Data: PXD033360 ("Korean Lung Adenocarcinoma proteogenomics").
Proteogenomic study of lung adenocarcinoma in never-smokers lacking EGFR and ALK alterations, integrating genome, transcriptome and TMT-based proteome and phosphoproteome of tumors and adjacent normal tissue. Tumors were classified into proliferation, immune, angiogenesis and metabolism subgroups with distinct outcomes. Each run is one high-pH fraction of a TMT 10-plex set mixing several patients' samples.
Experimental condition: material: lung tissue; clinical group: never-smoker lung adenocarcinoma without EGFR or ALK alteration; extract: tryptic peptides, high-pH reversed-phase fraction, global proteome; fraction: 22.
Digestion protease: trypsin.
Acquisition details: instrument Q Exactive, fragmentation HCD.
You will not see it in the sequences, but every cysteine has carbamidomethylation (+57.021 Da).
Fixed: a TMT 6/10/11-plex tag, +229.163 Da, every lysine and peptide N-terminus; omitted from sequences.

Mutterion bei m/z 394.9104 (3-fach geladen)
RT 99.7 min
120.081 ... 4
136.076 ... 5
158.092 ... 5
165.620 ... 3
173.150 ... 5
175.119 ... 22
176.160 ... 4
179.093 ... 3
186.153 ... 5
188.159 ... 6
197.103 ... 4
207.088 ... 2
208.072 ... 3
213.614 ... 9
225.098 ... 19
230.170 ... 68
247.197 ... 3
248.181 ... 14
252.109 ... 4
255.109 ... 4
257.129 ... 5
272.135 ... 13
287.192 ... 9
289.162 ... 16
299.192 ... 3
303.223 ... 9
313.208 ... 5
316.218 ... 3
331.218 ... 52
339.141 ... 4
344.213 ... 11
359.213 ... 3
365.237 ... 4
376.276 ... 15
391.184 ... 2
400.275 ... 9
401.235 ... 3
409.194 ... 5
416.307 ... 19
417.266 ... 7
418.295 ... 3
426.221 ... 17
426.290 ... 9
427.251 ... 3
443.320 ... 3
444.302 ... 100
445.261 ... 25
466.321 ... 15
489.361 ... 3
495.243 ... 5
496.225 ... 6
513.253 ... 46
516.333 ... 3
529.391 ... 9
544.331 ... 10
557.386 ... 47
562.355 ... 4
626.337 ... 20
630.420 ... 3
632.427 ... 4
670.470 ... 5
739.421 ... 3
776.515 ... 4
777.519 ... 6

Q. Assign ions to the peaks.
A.
- 175.12: y1
- 289.16: y2
- 426.22: y3
- 213.61: y3²⁺
- 513.25: y4
- 257.13: y4²⁺
- 626.34: y5
- 739.42: y6
- 331.22: b1
- 444.30: b2
- 557.39: b3
- 670.47: b4
- 158.09: y1-NH3
- 272.14: y2-NH3
- 409.19: y3-NH3
- 495.24: y4-H2O
- 496.23: y4-NH3
- 426.29: b2-H2O
- 303.22: a1
- 416.31: a2
- 529.39: a3
- 197.10: internal SH-CO
- 207.09: internal SH-H2O
- 225.10: internal SH
- 252.11: internal HN
- 339.14: internal SHN
- 230.17: cleaved tag

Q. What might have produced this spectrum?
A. TLLLSHNR, probability 0.99

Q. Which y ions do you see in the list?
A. y1, y2, y3, y4, y5 and y6.